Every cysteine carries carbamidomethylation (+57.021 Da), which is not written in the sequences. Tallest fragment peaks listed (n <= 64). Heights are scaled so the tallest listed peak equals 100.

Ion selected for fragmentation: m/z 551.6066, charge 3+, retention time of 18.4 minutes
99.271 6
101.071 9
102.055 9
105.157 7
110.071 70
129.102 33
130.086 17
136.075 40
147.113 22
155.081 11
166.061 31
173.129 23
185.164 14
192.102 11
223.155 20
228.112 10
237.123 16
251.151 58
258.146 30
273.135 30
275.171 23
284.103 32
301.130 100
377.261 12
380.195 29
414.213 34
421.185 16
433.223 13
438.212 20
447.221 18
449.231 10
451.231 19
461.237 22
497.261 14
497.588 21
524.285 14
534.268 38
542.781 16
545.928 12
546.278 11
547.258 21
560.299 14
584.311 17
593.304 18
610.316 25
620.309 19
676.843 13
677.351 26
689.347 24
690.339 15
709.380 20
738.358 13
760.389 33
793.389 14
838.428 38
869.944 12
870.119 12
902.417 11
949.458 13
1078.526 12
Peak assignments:
101.07: immonium Q
102.06: immonium E
110.07: immonium H
129.10: y1-H2O+
130.09: y1-NH3+
136.08: immonium Y
147.11: y1+
223.16: internal HL-CO
251.15: internal HL
258.15: y2-NH3+
273.14: a2+
275.17: y2+
301.13: b2+
414.21: b3+
438.21: b7-H2O++
447.22: b7++
449.23: y8++
461.24: y4+
545.93: precursor-NH3+++
547.26: b9++
560.30: y5+
620.31: y11++
676.84: y12++
689.35: y6+
738.36: b6-H2O+
760.39: y7+
Sequences that fit: {"YHLVENHAEVGEQK": 0.99}
PTMs: none; Formula: C72H109N21O24; Theoretical neutral mass: 1651.7954 Da; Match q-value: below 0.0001; Species: Toxoplasma gondii; Precursor neutral mass: 1651.798 Da; Stretches of unproven order: Y1-H2, V4-N6, G11-E12

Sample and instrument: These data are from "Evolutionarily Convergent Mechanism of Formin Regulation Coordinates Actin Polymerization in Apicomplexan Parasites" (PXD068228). The origin of the sample is Toxoplasma gondii ME49. Experimental condition: strain: ME49; extract: in-gel tryptic digest. Cleavage enzyme: trypsin. Tandem mass spectra were obtained on Orbitrap Eclipse.